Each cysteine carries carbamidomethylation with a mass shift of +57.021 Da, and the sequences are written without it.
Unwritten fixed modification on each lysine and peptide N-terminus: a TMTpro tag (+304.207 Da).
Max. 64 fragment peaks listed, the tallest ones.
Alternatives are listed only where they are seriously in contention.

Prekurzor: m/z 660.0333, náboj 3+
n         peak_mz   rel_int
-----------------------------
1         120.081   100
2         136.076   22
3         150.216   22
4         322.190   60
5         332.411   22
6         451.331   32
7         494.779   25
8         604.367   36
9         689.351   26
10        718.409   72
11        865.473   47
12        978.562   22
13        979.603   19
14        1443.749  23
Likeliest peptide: LADNFIQALGPPDFR (confidence 90%)
PTMs: only the fixed ones; Elemental formula: C85[13C]7H141N21[15N]2O25; Calculated monoisotopic mass: 1977.0645 Da; Mass error: +6.9 ppm; Species: Mus musculus; Observed mass: 1977.078 Da
Fragment annotation:
  120.08 imm(F)
  718.41 b4
  322.19 y2
  865.47 b5
  604.37 b3
  978.56 b6

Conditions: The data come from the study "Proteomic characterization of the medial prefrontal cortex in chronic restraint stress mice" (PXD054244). The sample was prepared from Mus musculus. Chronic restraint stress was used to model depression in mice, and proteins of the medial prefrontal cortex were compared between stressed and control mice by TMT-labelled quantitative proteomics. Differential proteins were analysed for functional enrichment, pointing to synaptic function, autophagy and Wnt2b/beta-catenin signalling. Sample conditions: material: medial prefrontal cortex. The digestion used trypsin. Spectra from Orbitrap Fusion Lumos.